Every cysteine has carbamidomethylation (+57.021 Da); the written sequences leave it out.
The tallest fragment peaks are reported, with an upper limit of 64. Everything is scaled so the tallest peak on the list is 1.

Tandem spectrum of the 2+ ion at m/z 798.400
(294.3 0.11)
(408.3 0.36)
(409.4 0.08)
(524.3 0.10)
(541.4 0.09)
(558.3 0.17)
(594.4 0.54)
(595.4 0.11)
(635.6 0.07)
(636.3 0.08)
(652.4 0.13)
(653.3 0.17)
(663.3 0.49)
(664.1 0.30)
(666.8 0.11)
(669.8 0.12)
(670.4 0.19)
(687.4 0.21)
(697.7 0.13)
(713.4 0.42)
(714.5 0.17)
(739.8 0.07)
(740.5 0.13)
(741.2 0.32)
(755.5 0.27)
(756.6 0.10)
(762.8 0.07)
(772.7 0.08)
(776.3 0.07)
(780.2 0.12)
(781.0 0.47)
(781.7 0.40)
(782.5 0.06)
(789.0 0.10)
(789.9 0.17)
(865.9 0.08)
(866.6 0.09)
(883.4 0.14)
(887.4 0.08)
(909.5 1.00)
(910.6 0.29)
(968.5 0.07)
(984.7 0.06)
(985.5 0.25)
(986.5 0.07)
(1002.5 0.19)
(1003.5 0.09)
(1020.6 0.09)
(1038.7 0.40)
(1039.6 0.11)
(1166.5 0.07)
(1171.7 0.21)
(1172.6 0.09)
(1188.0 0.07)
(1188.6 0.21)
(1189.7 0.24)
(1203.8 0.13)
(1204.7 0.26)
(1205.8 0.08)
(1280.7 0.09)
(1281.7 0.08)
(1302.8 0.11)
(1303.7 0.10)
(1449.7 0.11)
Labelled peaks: 713.4: y5; 909.5: y7; 1038.7: y8; 1166.5: y9; 1280.7: y10; 558.3: b5; 687.4: b6; 883.4: b8; 1020.6: y8-H2O; 541.4: b5-NH3; 670.4: b6-NH3; 968.5: a9; 714.5: y5 iso1; 910.6: y7 iso1; 1039.6: y8 iso1; 1281.7: y10 iso1
Peptide call: SNNNQEPVLWNFK[+6.0201]
Estimated confidence: secure
Mods: a heavy SILAC label on K13 | Calculated monoisotopic mass: 1594.7835 Da | Cleavages seen: 5 of 12 | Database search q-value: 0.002 | Source protein: Protein transport protein TIP20 (TIP20, P33891) | Protein positions: 230-242 | Species: Saccharomyces cerevisiae | Observed mass: 1594.785 Da | Order taken from the database: S1-N3, P7-V8, L9-K13

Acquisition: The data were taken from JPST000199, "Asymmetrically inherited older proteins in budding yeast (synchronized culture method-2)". Taxon: Saccharomyces cerevisiae. Conditions of this sample: run type: fraction series; material: daughter cells; time: one synchronized cell cycle from virgin G1 cells; fraction: 10. The sample was digested using trypsin. Instrument of acquisition: LTQ Orbitrap. Fragment masses are of low resolution, good to about 0.5 m/z.